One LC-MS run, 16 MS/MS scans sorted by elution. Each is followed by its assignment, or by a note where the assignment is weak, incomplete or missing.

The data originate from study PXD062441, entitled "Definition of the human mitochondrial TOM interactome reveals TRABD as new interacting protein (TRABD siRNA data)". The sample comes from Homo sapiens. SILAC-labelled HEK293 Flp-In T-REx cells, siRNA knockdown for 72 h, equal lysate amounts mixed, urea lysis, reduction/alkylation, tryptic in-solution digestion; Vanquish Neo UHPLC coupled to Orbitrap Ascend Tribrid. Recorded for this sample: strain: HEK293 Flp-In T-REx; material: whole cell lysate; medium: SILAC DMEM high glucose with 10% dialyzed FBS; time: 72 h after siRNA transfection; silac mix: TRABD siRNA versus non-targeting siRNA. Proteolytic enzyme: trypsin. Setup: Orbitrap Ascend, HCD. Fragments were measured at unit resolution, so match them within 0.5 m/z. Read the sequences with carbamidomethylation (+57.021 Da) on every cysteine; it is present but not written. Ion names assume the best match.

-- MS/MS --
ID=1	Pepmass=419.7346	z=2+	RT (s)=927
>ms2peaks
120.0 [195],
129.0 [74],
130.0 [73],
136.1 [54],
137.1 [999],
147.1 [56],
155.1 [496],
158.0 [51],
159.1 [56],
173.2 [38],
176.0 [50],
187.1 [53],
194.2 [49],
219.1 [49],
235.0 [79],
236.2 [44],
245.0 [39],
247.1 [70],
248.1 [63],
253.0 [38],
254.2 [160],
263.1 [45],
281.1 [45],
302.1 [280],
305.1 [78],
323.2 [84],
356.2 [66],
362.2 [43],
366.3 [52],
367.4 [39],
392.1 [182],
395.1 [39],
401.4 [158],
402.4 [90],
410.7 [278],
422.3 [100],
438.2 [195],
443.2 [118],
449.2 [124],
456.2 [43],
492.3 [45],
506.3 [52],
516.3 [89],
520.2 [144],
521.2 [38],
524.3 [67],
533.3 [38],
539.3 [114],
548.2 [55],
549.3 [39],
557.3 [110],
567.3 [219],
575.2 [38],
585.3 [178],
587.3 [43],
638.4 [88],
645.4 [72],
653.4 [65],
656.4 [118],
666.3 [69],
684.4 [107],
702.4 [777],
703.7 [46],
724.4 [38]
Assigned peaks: [(155.1, "y1 +K[+8.0142]"), (254.2, "y2 +V"), (401.4, "y3 +F"), (516.3, "y4 +D"), (645.4, "y5 +E"), (702.4, "y6 +G"), (194.2, "b2 +K[+8.0142]G"), (323.2, "b3 +E"), (438.2, "b4 +D"), (585.3, "b5 +F"), (684.4, "b6 +V"), (137.1, "y1-H2O"), (176.0, "b2-H2O"), (305.1, "b3-H2O"), (567.3, "b5-H2O"), (666.3, "b6-H2O"), (557.3, "a5"), (656.4, "a6"), (410.7, "p-H2O++"), (120.0, "immonium F")]
Proposed peptide: K[+8.0142]GEDFVK[+8.0142] - 0.99
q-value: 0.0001

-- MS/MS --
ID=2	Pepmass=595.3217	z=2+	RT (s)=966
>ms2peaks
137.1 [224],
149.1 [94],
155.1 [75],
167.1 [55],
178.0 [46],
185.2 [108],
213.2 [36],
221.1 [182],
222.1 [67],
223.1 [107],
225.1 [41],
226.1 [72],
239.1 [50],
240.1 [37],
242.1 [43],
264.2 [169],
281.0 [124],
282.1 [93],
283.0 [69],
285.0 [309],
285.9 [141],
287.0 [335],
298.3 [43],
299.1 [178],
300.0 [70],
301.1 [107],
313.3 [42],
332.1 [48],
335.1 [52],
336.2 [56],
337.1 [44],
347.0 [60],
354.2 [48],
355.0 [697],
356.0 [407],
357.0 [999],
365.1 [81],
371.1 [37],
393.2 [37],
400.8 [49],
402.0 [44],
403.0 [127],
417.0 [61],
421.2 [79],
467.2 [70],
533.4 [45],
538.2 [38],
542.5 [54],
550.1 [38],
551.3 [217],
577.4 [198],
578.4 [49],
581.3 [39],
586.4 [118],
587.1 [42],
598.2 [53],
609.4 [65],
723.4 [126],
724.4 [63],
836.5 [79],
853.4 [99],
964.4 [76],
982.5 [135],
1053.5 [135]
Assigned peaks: [(155.1, "y1 +K[+8.0142]"), (226.1, "y2 +A"), (354.2, "y3 +Q"), (467.2, "y4 +L"), (538.2, "y5 +A"), (609.4, "y6 +A"), (853.4, "y8 +ED"), (982.5, "y9 +E"), (1053.5, "y10 +A"), (581.3, "b5"), (723.4, "b7 +AA"), (137.1, "y1-H2O"), (336.2, "y3-H2O"), (586.4, "p-H2O++")]
Proposed peptide: K[+8.0142]AEEDAALQAK[+8.0142] - 0.90
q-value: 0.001

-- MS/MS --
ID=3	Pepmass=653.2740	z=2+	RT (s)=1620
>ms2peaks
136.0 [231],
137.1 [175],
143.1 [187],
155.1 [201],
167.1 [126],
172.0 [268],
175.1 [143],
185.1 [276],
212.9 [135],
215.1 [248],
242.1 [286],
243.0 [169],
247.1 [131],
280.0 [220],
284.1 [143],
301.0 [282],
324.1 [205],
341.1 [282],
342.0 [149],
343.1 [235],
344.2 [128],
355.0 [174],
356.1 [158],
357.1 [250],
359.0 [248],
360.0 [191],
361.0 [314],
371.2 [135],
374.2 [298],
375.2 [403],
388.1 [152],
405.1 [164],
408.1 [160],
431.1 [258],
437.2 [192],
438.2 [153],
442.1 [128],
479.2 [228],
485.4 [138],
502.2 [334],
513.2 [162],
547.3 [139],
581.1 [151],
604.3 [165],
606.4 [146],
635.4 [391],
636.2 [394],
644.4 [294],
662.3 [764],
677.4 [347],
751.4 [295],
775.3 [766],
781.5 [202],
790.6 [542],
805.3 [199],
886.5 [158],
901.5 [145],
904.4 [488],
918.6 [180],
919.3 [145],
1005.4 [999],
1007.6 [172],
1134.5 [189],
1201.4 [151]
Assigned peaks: [(185.1, "y1 +R[+10.0083]"), (242.1, "y2 +G"), (371.2, "y3 +E"), (502.2, "y4 +M"), (662.3, "y5 +C"), (775.3, "y6 +L"), (388.1, "y6++"), (904.4, "y7 +E"), (1005.4, "y8 +T"), (1134.5, "y9 +E"), (172.0, "b2 +NG"), (301.0, "b3 +E"), (167.1, "y1-H2O"), (155.1, "b2-NH3"), (284.1, "b3-NH3"), (513.2, "b5-H2O"), (374.2, "a4")]
Proposed peptide: NGETELCMEGR[+10.0083] - 0.99
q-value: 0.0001

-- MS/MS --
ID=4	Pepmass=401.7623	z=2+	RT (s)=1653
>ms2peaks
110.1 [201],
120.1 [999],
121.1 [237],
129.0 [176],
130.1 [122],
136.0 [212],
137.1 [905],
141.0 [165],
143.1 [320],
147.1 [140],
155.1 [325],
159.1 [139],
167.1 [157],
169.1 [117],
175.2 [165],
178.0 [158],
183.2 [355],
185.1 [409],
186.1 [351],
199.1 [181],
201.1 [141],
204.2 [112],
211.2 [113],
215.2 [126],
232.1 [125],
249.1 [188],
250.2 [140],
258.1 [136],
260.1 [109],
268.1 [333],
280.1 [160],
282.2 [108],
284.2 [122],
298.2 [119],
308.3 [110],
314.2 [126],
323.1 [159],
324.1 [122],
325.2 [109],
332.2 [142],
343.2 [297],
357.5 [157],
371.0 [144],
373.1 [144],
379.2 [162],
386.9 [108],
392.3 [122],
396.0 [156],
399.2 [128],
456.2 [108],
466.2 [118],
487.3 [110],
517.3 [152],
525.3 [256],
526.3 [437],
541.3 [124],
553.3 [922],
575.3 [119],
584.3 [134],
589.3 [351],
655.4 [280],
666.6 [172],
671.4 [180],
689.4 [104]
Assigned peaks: [(155.1, "y1 +K[+8.0142]"), (343.2, "y3 +GM"), (456.2, "y4 +I"), (553.3, "y5 +P"), (666.6, "y6 +L"), (517.3, "b5"), (137.1, "y1-H2O"), (268.1, "y2-H2O"), (232.1, "b2-H2O")]
Proposed peptide: K[+8.0142]LPIGMK[+8.0142] - 0.90
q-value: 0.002

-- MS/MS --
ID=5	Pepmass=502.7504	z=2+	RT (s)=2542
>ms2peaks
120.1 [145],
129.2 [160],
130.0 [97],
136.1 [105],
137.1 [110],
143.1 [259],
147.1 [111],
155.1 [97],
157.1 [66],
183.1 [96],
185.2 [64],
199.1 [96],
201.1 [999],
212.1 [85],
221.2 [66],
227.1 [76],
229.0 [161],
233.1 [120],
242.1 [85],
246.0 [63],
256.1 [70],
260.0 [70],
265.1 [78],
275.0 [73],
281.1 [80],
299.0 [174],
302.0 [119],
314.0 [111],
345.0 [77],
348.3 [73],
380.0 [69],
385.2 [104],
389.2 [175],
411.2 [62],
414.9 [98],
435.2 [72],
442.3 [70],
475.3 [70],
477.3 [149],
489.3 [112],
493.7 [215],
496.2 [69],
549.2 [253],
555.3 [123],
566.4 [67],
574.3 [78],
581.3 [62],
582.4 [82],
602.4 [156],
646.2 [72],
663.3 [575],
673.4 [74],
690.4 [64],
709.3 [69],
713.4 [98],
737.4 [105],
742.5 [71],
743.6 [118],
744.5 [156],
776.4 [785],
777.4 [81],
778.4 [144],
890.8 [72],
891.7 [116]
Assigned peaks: [(155.1, "y1 +K[+8.0142]"), (302.0, "y2 +F"), (389.2, "y3 +S"), (549.2, "y4 +C"), (663.3, "y5 +N"), (776.4, "y6 +L"), (229.0, "b2 +DL"), (137.1, "y1-H2O"), (646.2, "y5-NH3"), (201.1, "a2"), (314.0, "a3"), (493.7, "p-H2O++"), (120.1, "immonium F"), (777.4, "y6 13C")]
Proposed peptide: DLLNCSFK[+8.0142] - 0.99
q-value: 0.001

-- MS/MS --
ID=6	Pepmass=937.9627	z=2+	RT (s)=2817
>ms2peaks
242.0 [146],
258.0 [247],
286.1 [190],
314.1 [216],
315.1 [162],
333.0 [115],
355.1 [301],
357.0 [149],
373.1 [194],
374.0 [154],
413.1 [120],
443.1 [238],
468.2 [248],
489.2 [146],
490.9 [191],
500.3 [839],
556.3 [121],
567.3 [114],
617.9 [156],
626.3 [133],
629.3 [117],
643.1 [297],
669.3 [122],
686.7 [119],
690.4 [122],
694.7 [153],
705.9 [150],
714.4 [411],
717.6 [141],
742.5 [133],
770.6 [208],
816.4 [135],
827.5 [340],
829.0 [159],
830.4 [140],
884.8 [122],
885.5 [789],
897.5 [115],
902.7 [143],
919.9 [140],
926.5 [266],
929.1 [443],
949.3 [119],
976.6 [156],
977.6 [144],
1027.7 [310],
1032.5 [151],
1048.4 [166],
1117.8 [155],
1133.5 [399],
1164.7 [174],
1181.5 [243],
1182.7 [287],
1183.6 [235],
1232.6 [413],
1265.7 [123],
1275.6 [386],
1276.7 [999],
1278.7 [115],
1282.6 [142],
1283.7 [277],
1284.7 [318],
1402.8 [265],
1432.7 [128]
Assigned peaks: [(500.3, "y4"), (830.4, "y8"), (1032.5, "y10 +SD"), (1133.5, "y11 +T"), (567.3, "y11++"), (1232.6, "y12 +V"), (1402.8, "y14 +GI"), (643.1, "b7"), (742.5, "b8 +V"), (1276.7, "b14"), (669.3, "y6-NH3"), (626.3, "b7-NH3"), (714.4, "a8"), (929.1, "p-H2O++")]
Proposed peptide: GQESAGIVTSDGSSVPTFK[+8.0142] - 0.99
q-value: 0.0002

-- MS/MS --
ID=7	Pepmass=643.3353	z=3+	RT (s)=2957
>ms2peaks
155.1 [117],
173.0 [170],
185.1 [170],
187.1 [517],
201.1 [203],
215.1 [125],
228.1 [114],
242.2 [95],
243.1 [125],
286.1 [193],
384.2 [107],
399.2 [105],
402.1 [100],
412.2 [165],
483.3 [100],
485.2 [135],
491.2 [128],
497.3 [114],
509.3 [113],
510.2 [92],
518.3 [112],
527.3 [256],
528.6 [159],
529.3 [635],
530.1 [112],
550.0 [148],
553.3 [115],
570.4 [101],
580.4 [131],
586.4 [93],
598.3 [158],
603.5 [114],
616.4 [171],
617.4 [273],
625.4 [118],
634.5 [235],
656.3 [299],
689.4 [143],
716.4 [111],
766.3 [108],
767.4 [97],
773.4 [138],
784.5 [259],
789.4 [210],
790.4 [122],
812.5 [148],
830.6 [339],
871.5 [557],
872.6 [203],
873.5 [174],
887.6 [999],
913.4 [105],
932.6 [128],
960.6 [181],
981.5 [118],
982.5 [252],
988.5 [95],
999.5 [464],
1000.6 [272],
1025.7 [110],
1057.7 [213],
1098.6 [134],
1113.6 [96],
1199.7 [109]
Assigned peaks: [(185.1, "y1 +R[+10.0083]"), (412.2, "y3 +NL"), (527.3, "y4 +D"), (656.3, "y5 +E"), (784.5, "y6 +Q"), (871.5, "y7 +S"), (999.5, "y8 +Q"), (1098.6, "y9 +V"), (550.0, "y9++"), (1199.7, "y10 +T"), (215.1, "b2 +TL"), (616.4, "b7"), (830.6, "b9 +LT"), (1057.7, "b11 +VQ"), (529.3, "b11++"), (981.5, "y8-H2O"), (982.5, "y8-NH3"), (598.3, "b7-H2O"), (812.5, "b9-H2O"), (187.1, "a2"), (1000.6, "y8 13C")]
Proposed peptide: TLTGTAALTVQSQEDNLR[+10.0083] - 0.99
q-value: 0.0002

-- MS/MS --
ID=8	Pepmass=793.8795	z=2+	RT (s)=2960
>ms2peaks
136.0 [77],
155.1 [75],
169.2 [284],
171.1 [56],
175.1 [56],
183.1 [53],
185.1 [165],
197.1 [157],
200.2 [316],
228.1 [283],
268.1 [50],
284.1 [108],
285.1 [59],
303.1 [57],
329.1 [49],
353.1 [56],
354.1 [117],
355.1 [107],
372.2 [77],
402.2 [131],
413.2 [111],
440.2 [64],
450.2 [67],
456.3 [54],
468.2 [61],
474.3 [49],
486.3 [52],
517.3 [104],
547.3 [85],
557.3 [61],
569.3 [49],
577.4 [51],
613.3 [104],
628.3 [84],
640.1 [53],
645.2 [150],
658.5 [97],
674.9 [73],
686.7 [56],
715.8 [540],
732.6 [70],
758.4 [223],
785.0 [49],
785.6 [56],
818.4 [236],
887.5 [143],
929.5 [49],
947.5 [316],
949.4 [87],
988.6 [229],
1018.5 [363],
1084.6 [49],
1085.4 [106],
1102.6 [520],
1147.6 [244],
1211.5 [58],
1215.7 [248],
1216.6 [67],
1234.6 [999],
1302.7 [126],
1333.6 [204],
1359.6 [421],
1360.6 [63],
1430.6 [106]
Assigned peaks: [(185.1, "y1 +R[+10.0083]"), (486.3, "y4 +MGL"), (557.3, "y5 +A"), (658.5, "y6 +T"), (818.4, "y7 +C"), (947.5, "y8 +E"), (474.3, "y8++"), (1018.5, "y9 +A"), (1147.6, "y10 +E"), (1234.6, "y11 +S"), (1333.6, "y12 +V"), (1430.6, "y13 +P"), (715.8, "y13++"), (353.1, "b4"), (440.2, "b5 +S"), (569.3, "b6 +E"), (468.2, "y4-H2O"), (785.0, "p-H2O++")]
Proposed peptide: GVPVSEAECTAMGLR[+10.0083] - 0.99
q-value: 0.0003

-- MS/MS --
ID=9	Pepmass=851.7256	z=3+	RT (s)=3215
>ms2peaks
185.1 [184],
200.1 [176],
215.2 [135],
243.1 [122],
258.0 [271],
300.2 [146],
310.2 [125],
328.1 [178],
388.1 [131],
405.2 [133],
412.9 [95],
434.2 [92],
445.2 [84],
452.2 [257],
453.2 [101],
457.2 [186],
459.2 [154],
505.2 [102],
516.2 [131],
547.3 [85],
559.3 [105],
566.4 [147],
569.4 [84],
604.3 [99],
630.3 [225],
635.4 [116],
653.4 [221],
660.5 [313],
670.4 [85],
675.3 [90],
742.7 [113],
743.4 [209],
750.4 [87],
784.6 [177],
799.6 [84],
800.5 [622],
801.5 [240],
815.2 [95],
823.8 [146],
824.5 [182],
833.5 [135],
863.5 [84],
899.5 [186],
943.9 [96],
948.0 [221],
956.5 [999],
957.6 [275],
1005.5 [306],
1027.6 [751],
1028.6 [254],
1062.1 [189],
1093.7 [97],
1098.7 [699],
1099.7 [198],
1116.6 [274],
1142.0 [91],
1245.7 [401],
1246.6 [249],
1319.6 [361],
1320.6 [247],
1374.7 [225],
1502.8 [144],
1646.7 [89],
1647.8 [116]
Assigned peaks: [(185.1, "y1 +R[+10.0083]"), (300.2, "y2 +D"), (630.3, "y6"), (743.4, "y7 +I"), (1116.6, "y10 +PYL"), (948.0, "y17++"), (1005.5, "y18++ +D"), (1062.1, "y19++ +I"), (1142.0, "y20++ +C"), (1098.7, "y10-H2O"), (1099.7, "y10-H2O 13C")]
Proposed peptide: GVNCIDYYSGGDK[+8.0142]PYLISGADDR[+10.0083] - 0.90
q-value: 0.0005

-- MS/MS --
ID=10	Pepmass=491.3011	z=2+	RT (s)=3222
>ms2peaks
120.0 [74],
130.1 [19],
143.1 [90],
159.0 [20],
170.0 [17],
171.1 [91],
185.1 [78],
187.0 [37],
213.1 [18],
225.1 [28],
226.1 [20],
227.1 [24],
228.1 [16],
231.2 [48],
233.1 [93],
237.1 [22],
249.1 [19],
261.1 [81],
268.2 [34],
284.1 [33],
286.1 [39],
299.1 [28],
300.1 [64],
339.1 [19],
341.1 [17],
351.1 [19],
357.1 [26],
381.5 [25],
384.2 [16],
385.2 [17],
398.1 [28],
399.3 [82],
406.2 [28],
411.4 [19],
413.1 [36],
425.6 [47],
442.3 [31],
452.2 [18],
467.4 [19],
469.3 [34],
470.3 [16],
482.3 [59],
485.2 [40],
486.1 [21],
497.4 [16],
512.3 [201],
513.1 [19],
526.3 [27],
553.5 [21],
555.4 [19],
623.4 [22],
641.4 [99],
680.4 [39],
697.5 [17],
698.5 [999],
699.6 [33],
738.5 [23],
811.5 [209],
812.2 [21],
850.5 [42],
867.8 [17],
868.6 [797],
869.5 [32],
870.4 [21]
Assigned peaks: [(185.1, "y1 +R[+10.0083]"), (286.1, "y2 +T"), (399.3, "y3 +I"), (512.3, "y4 +L"), (641.4, "y5 +E"), (698.5, "y6 +G"), (811.5, "y7 +I"), (868.6, "y8 +G"), (171.1, "b2 +IG"), (284.1, "b3 +I"), (268.2, "y2-H2O"), (623.4, "y5-H2O"), (680.4, "y6-H2O"), (850.5, "y8-H2O"), (143.1, "a2"), (442.3, "a5"), (482.3, "p-H2O++"), (699.6, "y6 13C"), (869.5, "y8 13C")]
Proposed peptide: IGIGELITR[+10.0083] - 0.99
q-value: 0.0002

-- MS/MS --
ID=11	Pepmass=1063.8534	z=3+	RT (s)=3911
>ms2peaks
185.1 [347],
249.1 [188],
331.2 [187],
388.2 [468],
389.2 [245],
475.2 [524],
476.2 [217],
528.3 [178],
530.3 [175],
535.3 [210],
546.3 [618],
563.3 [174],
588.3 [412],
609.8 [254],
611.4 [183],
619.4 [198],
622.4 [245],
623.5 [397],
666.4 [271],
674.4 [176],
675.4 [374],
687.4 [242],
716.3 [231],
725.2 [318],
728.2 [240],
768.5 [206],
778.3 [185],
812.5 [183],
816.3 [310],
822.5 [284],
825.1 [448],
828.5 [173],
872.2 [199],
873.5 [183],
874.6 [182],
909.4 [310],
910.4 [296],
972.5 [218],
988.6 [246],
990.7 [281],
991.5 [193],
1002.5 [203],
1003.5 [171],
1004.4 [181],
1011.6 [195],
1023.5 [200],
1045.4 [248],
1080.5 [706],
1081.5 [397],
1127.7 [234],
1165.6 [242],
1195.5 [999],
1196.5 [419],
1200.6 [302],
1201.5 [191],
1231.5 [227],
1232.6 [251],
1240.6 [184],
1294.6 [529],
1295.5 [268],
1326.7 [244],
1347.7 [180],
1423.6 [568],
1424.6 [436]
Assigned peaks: [(331.2, "y3 +PSK"), (388.2, "y4 +G"), (475.2, "y5 +S"), (546.3, "y6 +A"), (675.4, "y7 +E"), (822.5, "y8 +F"), (909.4, "y9 +S"), (1023.5, "y10 +N"), (1080.5, "y11 +G"), (1195.5, "y12 +D"), (1294.6, "y13 +V"), (1423.6, "y14 +E"), (990.7, "b10"), (1200.6, "b12 +PI"), (1347.7, "b13 +F"), (674.4, "b13++"), (725.2, "b14++ +T"), (528.3, "y6-H2O"), (666.4, "b7-NH3"), (972.5, "b10-H2O"), (825.1, "b16-H2O++"), (988.6, "b19-H2O++"), (185.1, "a2"), (476.2, "y5 13C"), (991.5, "b10 13C"), (1081.5, "y11 13C"), (1196.5, "y12 13C"), (1201.5, "b12 13C"), (1295.5, "y13 13C"), (1424.6, "y14 13C")]
Proposed peptide: LVSQTGPVHAPIFTMSVEVDGNSFEASGPSK isolated at M+1 - 0.85

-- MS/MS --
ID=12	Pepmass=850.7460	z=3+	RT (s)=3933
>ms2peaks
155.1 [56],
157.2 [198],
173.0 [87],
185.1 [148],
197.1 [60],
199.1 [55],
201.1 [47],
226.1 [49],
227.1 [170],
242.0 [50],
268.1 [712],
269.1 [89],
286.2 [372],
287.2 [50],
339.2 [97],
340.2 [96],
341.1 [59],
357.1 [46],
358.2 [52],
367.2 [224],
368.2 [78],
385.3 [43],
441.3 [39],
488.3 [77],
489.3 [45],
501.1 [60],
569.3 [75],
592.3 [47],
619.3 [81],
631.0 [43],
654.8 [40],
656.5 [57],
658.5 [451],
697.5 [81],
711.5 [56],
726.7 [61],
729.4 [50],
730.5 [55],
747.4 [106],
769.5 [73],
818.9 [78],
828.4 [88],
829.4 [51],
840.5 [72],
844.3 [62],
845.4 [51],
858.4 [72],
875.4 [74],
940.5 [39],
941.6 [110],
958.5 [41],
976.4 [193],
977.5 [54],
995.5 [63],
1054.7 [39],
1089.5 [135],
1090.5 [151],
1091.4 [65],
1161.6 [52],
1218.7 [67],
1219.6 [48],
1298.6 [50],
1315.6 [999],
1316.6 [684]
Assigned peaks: [(155.1, "y1 +K[+8.0142]"), (268.1, "y2 +L"), (367.2, "y3 +V"), (769.5, "y7"), (385.3, "y7++"), (840.5, "y8 +A"), (941.6, "y9 +T"), (1054.7, "y10 +L"), (729.4, "b6"), (844.3, "b7 +D"), (654.8, "b11++"), (358.2, "a3"), (976.4, "a8")]
Proposed peptide: TFHETLDCCGSSTLTALTTSVLK[+8.0142] - 0.99
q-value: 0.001

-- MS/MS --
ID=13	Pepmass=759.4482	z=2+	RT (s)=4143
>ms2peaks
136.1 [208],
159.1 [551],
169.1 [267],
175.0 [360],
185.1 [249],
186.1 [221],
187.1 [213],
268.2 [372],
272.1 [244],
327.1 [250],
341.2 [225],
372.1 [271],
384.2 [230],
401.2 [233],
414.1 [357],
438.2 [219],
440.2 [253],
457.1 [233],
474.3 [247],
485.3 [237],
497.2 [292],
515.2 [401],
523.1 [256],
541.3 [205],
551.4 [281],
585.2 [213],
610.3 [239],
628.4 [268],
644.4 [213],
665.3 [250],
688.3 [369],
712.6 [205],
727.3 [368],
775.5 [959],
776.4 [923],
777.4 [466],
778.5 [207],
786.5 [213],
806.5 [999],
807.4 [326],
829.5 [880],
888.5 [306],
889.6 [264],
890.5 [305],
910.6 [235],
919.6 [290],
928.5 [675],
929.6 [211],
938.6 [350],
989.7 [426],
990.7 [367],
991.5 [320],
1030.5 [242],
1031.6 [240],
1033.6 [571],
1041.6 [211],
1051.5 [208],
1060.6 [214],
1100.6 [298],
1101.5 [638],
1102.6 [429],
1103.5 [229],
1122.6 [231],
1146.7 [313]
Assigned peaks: [(497.2, "y4"), (610.3, "y5 +L"), (806.5, "y7 +PV"), (919.6, "y8 +L"), (1033.6, "y9 +N"), (1146.7, "y10 +I"), (372.1, "b3 +GQW"), (485.3, "b4 +I"), (169.1, "b2-NH3"), (890.5, "b8-H2O"), (457.1, "a4"), (159.1, "immonium W"), (807.4, "y7 13C")]
Proposed peptide: GQWINLPVLQLTK[+8.0142] - 0.99
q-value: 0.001

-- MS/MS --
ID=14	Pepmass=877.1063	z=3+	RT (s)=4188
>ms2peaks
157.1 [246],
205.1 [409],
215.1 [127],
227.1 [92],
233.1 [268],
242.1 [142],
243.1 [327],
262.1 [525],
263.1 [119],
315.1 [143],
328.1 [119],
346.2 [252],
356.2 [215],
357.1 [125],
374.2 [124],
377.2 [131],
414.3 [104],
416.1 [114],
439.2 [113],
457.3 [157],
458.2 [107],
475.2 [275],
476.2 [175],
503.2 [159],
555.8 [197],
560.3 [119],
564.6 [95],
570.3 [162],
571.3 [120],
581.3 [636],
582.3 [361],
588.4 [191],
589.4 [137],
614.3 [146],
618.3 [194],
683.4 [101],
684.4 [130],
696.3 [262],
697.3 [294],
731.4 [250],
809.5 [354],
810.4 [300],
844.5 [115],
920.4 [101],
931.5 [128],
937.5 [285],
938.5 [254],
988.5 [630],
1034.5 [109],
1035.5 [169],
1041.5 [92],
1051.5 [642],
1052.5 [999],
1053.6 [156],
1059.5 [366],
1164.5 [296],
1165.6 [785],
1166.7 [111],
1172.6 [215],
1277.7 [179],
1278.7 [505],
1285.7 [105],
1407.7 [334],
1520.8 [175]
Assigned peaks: [(416.1, "y3 +CTK[+8.0142]"), (503.2, "y4 +S"), (618.3, "y5 +D"), (731.4, "y6 +L"), (844.5, "y7 +L"), (931.5, "y8 +S"), (988.5, "y9 +G"), (1172.6, "y11 +IA"), (1285.7, "y12 +I"), (315.1, "b3 +AQD"), (614.3, "b13-H2O++"), (1041.5, "y10-H2O or b11-H2O"), (1059.5, "y10 or b11")]
Proposed peptide: AQDIEAGDGTTSVVIIAGSLLDSCTK[+8.0142] - 0.90
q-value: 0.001

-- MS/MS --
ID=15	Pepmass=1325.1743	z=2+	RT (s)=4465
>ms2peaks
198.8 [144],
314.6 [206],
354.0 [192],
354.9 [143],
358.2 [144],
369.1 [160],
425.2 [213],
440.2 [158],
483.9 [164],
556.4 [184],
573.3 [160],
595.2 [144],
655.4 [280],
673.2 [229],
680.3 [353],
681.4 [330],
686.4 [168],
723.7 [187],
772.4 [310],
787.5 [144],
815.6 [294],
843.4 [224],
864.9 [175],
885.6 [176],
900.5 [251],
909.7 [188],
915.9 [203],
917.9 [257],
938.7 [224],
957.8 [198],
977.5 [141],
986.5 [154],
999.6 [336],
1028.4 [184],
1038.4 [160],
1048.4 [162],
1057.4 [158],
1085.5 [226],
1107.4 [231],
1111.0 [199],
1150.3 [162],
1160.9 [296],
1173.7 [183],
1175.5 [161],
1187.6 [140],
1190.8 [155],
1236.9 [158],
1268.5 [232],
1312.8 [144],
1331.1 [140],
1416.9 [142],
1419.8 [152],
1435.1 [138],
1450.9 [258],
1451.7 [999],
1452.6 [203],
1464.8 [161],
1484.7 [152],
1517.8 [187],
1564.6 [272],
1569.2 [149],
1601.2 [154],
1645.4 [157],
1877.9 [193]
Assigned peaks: [(680.3, "y5"), (843.4, "y6 +Y"), (900.5, "y7 +G"), (999.6, "y8 +V"), (1451.7, "y12"), (1564.6, "y13 +I"), (1877.9, "y16 +LAE"), (673.2, "b6"), (772.4, "b7 +V"), (885.6, "b8 +L"), (1085.5, "b10 +AE"), (655.4, "b6-H2O"), (1057.4, "a10"), (1452.6, "y12 13C")]
Proposed peptide: EALAQCVLAEIPQQVVGYFNTYK[+8.0142] - 0.90
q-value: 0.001

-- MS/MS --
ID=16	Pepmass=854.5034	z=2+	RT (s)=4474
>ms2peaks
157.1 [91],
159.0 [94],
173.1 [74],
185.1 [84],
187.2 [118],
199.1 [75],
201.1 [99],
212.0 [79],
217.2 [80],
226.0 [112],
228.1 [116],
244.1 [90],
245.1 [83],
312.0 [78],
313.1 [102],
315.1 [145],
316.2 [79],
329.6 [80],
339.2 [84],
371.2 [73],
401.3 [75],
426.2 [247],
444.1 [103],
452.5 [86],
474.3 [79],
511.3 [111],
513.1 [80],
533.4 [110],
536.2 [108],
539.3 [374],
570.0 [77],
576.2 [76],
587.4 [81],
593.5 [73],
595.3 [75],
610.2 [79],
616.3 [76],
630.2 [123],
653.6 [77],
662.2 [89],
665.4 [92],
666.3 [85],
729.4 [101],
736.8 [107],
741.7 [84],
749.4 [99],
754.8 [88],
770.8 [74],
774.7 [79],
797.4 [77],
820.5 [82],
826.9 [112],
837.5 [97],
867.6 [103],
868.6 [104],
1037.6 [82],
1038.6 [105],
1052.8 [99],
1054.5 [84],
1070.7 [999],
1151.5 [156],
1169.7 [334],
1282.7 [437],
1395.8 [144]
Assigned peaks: [(1070.7, "y9"), (1169.7, "y10 +V"), (1282.7, "y11 +L"), (1395.8, "y12 +I"), (313.1, "b3 +SPQ"), (426.2, "b4 +I"), (539.3, "b5 +L"), (595.3, "y5-NH3"), (576.2, "y10-H2O++"), (157.1, "a2"), (511.3, "a5"), (610.2, "a6"), (185.1, "y1 or b2")]
Proposed peptide: SPQILVPTLFNLLSR[+10.0083] - 0.80